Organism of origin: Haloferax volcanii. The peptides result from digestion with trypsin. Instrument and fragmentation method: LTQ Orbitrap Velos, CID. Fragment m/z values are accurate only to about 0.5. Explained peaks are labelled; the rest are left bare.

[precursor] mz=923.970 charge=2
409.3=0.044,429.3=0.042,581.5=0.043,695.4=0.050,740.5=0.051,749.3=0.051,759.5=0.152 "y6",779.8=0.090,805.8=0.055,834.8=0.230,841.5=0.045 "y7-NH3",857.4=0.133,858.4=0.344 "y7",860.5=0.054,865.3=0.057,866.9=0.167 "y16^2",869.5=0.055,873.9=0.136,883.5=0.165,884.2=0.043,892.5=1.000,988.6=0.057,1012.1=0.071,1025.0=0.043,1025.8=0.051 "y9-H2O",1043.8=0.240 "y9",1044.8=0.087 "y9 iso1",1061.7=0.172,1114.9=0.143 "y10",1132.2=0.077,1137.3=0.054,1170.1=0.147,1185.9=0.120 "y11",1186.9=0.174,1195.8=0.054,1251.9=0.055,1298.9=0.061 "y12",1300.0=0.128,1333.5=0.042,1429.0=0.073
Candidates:
1. DM[Oxidation]GQTIAAGKVLEVNER (0.90)
Mods: oxidation on M2; Elemental formula: C76H131N23O28S; Monoisotopic mass: 1845.9255 Da; Bond coverage: 7 of 16; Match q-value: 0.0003